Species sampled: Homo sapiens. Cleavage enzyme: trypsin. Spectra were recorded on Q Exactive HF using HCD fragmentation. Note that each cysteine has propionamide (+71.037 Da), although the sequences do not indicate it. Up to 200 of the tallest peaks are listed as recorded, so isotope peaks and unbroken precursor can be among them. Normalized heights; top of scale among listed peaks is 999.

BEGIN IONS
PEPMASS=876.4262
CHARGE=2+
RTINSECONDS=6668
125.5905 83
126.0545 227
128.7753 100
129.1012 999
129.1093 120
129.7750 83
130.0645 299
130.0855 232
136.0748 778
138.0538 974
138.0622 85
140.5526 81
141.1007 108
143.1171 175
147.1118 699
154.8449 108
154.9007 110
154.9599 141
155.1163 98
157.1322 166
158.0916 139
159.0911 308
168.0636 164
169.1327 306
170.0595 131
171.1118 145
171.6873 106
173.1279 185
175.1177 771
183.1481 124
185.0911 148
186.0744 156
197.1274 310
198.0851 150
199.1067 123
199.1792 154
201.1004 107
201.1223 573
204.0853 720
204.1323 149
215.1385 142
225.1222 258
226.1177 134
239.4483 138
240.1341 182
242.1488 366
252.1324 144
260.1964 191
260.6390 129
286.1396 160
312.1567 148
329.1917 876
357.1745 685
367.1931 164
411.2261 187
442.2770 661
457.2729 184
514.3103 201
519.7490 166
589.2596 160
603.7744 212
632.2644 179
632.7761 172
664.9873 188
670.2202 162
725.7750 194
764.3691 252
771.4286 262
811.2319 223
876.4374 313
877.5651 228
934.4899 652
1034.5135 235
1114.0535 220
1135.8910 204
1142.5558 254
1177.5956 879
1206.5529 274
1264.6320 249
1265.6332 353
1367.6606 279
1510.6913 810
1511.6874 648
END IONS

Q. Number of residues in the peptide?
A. 15 residues long.

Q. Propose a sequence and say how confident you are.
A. IQDMSGWYLTDLPGR - very high

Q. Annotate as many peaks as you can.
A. 175.12 [y1], 329.19 [y3], 442.28 [y4], 771.43 [y7], 934.49 [y8], 1177.60 [y10], 1264.63 [y11], 1510.69 [y13], 242.15 [b2], 357.17 [b3], 632.26 [b6], 158.09 [y1-NH3], 225.12 [b2-NH3], 136.07 [immonium Y], 159.09 [immonium W], 1265.63 [y11 isotope], 1511.69 [y13 isotope]

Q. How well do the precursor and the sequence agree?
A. m/z calculated: 876.4247. Resulting error: +1.7 ppm.